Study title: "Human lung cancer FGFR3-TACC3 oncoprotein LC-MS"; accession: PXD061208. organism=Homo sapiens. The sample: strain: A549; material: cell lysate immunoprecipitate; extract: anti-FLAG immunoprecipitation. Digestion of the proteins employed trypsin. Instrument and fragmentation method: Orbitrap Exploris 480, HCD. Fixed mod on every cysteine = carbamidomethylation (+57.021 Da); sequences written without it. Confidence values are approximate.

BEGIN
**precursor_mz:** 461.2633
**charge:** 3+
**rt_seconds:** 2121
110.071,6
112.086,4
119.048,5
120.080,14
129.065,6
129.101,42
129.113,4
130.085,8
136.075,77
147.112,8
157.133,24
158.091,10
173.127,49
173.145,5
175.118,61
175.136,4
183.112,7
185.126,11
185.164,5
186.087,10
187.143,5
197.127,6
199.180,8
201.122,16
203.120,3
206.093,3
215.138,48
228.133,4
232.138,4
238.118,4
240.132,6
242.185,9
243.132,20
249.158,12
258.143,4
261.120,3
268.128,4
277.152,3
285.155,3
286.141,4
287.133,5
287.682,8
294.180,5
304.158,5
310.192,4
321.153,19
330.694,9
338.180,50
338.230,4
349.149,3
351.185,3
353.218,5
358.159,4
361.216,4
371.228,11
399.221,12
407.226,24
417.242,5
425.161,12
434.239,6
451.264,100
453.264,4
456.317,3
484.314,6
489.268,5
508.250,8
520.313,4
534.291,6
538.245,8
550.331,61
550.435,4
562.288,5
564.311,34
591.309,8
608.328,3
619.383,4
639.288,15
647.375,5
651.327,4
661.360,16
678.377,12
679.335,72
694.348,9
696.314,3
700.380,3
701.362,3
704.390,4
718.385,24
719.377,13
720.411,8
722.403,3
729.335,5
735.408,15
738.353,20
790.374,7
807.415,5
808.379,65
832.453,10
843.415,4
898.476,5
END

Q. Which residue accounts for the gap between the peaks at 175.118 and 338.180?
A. Subtraction gives 163.062, which matches the residue mass of tyrosine (Y) (163.063).

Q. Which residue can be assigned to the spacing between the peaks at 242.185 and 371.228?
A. The separation is 129.043, consistent with glutamate (E) at residue mass 129.043.

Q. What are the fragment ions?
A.
mz,ion
112.086,R-NH3 immonium
129.113,R immonium
136.075,Y immonium
158.091,y1-NH3
175.118,y1
242.185,b2
285.155,internal GQV
321.153,y2-NH3
338.180,y2
349.149,internal YGQ
353.218,b3-H2O
371.228,b3
434.239,y3-NH3
451.264,y3
456.317,a4
484.314,b4
534.291,internal KELY
550.331,y4
562.288,y9-NH3++
619.383,a5
647.375,b5
661.360,y5-NH3
704.390,b6
718.385,y6-NH3
735.408,y6
832.453,b7
898.476,y7

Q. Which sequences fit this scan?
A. LKELYGQVLYR
Probability correct: 99%
Looks chimeric with: IEDFLER (2+), giving b2 243.132, y2 304.158, b3 358.159, y3 417.242, y4 564.311, y5 679.335, y6 808.379